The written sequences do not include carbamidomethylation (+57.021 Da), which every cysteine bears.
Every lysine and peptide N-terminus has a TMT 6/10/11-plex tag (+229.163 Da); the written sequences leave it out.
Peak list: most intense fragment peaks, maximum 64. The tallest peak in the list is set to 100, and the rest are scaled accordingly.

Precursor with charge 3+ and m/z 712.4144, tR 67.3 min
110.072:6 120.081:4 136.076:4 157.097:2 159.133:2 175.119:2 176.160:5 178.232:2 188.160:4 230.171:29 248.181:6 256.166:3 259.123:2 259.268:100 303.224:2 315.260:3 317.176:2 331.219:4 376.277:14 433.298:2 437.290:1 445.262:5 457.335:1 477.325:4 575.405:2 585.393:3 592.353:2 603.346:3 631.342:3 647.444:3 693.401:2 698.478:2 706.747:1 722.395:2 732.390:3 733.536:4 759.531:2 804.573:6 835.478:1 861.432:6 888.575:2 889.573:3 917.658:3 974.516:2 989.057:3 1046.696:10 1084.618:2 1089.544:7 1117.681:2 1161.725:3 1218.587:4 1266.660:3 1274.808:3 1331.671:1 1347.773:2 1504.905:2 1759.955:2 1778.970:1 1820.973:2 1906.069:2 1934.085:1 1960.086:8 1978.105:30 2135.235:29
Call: TNWTEIDEIAKK (prob. 0.99)
Molecular formula: C88[13C]12H162N19[15N]3O28; Calculated mass: 2134.2243 Da; Mass error: -1.3 ppm; Share of listed intensity explained: 38%; Bond coverage: 11 of 11; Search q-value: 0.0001; Taxon: Bacillus subtilis
Annotated peaks: 376.277 y_1; 733.536 y_2; 804.573 y_3; 917.658 y_4; 1046.696 y_5; 1161.725 y_6; 1274.808 y_7; 1504.905 y_9; 331.219 b_1; 445.262 b_2; 631.342 b_3; 732.390 b_4; 861.432 b_5; 974.516 b_6; 1089.544 b_7; 1218.587 b_8; 1331.671 b_9; 1759.955 b_11; 303.224 a_1; 603.346 a_3; 706.747 p-NH3+++; 2135.235 p; 230.171 tag ion

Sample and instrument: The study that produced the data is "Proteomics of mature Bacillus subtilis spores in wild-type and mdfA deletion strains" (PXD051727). Sample organism: Bacillus subtilis PY79. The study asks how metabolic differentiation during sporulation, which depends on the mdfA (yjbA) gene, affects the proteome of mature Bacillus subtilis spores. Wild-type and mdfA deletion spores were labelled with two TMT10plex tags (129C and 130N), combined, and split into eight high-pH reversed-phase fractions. Digestion protease: trypsin. MS used: Orbitrap Fusion.